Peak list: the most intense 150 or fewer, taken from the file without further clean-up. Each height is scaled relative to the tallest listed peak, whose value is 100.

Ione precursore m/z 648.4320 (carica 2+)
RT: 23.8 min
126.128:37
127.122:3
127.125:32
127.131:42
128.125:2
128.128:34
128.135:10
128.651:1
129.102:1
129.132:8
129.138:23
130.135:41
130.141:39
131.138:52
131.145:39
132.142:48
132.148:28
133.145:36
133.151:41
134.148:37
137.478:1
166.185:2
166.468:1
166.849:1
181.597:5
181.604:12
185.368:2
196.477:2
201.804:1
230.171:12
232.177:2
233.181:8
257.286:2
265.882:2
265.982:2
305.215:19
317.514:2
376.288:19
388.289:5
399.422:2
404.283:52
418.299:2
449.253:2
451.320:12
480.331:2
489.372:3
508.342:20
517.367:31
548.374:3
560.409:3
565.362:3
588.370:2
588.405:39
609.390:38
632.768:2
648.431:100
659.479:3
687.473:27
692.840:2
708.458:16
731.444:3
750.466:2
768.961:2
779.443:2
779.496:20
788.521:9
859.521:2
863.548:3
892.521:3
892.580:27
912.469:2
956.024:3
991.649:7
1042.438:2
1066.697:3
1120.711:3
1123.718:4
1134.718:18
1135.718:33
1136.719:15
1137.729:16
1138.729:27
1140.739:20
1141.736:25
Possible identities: {"[TMTpro]-VLAVTGK[TMTpro]": "near certain, 99%"}
PTMs: a TMTpro tag on the N-terminus and a TMTpro tag on K7
Formula: C47[13C]14H108N10[15N]4O15
Intensity explained: 78%
Bonds covered: 6 of 6
Protein: Nuclear factor 1 C-type (Nfic, P70255)
Residues: 93-99
Neutral mass: 1294.849 Da
Specificity: one end was not made by the enzyme
Order not shown by the fragments: none
Annotation:
- 451.320: y1
- 508.342: y2
- 609.390: y3
- 708.458: y4
- 779.496: y5
- 892.580: y6
- 404.283: b1
- 517.367: b2
- 588.405: b3
- 687.473: b4
- 788.521: b5
- 376.288: a1
- 489.372: a2
- 560.409: a3
- 659.479: a4
- 648.431: p++
- 305.215: tag ion
- 126.128: tag reporter
- 127.122: tag reporter
- 127.125: tag reporter
- 127.131: tag reporter
- 128.125: tag reporter
- 128.128: tag reporter
- 128.135: tag reporter
- 129.132: tag reporter
- 129.138: tag reporter
- 130.135: tag reporter
- 130.141: tag reporter
- 131.138: tag reporter
- 131.145: tag reporter
- 132.142: tag reporter
- 132.148: tag reporter
- 133.145: tag reporter
- 133.151: tag reporter
- 134.148: tag reporter

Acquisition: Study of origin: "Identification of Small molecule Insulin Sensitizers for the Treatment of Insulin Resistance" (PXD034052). The biological material was derived from Mus musculus. Enzyme used for proteolysis: trypsin. Fragmentation by HCD; spectra measured on Orbitrap Eclipse.